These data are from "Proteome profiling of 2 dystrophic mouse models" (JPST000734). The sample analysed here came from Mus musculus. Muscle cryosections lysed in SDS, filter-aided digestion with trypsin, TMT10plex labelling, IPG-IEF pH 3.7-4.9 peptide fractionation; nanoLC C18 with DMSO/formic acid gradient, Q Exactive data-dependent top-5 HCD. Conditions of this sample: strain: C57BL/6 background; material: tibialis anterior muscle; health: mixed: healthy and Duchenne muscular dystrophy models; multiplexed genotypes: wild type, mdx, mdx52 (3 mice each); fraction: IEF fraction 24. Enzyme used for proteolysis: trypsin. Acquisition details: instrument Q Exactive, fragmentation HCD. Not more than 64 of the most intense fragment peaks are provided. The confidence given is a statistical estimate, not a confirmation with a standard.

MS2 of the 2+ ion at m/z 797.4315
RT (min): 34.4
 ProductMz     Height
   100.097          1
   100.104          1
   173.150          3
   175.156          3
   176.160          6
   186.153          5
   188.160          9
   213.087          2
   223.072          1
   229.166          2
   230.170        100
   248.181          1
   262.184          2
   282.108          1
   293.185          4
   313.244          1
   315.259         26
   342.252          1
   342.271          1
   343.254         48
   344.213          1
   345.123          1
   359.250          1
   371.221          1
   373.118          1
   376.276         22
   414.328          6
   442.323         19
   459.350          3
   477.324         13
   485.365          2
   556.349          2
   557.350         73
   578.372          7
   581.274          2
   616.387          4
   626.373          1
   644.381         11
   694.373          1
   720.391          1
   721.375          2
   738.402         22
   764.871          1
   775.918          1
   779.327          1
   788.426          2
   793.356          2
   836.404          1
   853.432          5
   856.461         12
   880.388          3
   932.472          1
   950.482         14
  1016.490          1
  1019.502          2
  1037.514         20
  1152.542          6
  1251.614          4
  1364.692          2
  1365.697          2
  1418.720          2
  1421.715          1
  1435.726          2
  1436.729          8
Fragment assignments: {"y1": 376.28, "y2": 477.32, "y3": 578.37, "y4": 738.40, "y5": 853.43, "y6": 950.48, "y7": 1037.51, "y8": 1152.54, "y9": 1251.61, "b1": 343.25, "b2": 442.32, "b3": 557.35, "b4": 644.38, "b6": 856.46, "b7": 1016.49, "y1-17": 359.25, "y4-18": 720.39, "y4-17": 721.38, "y5-17": 836.40, "y6-18": 932.47, "y7-18": 1019.50, "b4-18": 626.37, "a1": 315.26, "a2": 414.33, "a4": 616.39, "prec-18^2": 788.43, "int(PD)": 213.09, "int(PDC[Carbamidomethyl])": 373.12, "tag ion": 230.17}
Interpretation: [TMT6plex]-LVDSPDC[Carbamidomethyl]TTK[TMT6plex]
Confidence in the match: 0.99
Molecular formula: C62[13C]8H118N14[15N]2O23S | Theoretical neutral mass: 1592.8486 Da | Precursor mass error: -0.1 ppm | Matched intensity: 84% | Bond coverage: 9 of 9 | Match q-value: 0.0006 | Residues the ladder does not order: none